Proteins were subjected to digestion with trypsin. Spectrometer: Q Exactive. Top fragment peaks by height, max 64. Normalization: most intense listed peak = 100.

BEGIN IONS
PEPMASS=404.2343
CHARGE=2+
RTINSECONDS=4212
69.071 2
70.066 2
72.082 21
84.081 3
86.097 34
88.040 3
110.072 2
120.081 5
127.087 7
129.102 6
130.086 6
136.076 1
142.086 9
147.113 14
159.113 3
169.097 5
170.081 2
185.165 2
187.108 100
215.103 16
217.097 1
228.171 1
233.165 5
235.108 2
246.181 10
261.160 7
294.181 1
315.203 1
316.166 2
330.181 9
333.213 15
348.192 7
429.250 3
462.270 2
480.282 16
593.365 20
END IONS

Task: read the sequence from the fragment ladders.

With a charge of 2+, the precursor at m/z 404.2343 amounts to 806.454 Da as a neutral molecule.

y series from the C-terminal end, starting value H2O + H+ (19.018):
y1 147.113: +128.095 = K
y2 246.181: +99.068 = V
y3 333.213: +87.032 = S
y4 480.282: +147.069 = F
y5 593.365: +113.083 = L/I
Last y ion to MH+: 214.10 = a mass that would fit D + V

Reading, N- to C-terminus: [214.10 Da]LFSVK (unresolved stretches are given as masses). L = Leu or Ile.

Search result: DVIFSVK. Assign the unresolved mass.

Gap 214.10 -> DV (214.095)
Total: 806.454 Da calculated, 806.454 Da from the precursor.

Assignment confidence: 0.99
Labelled peaks: 72.082 [V immonium]; 84.081 [K-NH3 immonium]; 86.097 [L/I immonium]; 88.040 [a1]; 120.081 [F immonium]; 129.102 [y1-H2O]; 130.086 [y1-NH3]; 147.113 [y1]; 187.108 [a2]; 215.103 [b2]; 217.097 [int(FS-H2O)]; 228.171 [y2-H2O]; 233.165 [int(IF-CO)]; 235.108 [int(FS)]; 246.181 [y2]; 261.160 [int(IF)]; 315.203 [y3-H2O]; 330.181 [int(IFS-H2O)]; 333.213 [y3]; 348.192 [int(IFS)]; 462.270 [y4-H2O]; 480.282 [y4]; 593.365 [y5]